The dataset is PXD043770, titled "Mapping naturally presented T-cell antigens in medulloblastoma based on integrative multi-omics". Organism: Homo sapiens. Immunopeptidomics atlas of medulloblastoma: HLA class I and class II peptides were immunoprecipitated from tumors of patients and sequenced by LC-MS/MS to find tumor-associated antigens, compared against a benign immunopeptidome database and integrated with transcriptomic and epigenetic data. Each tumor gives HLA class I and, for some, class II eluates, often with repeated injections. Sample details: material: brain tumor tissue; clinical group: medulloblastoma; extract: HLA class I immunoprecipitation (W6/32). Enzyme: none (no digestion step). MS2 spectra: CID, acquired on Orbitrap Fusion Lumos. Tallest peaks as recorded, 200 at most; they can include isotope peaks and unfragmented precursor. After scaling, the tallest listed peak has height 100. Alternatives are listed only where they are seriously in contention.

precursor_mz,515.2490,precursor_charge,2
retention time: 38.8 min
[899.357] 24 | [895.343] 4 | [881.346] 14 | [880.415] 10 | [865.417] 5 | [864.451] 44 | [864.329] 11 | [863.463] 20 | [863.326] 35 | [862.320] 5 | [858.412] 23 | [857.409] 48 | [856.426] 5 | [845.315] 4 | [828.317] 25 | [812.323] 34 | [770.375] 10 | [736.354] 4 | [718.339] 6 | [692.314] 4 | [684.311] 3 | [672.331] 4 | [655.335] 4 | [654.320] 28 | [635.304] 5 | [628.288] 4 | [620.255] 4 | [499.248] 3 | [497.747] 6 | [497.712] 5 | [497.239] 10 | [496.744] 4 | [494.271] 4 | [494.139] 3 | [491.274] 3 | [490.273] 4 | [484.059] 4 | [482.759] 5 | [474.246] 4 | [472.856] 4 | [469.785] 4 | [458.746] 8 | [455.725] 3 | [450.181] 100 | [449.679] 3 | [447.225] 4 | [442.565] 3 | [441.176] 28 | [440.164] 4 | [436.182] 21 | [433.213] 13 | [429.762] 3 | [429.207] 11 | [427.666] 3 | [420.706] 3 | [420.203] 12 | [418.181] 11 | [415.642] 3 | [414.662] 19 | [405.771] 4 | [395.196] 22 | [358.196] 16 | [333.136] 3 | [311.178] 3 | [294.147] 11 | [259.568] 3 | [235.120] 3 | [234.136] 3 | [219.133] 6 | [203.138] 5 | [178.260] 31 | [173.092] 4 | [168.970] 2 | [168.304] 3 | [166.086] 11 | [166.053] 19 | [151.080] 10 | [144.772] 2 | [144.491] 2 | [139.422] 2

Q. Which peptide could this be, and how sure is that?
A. TASDFITKM[+15.9949]
Estimated probability: 99%

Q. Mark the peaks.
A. y1 = 166.053 | b2 = 173.092 | y2 = 294.147 | y3 = 395.196 | y7-18^2+ = 420.203 | y7-18^2+ isotope = 420.706 | y7^2+ = 429.207 | y8-18^2+ = 455.725 | y4-18 = 490.273 | b6 = 635.304 | b7-18 = 718.339 | b7 = 736.354 | y6 = 770.375 | y7 = 857.409 | y7 isotope = 858.412 | b8 = 864.451

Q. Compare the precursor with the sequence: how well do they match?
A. The error is -1.4 ppm, given a calculated m/z of 515.2497.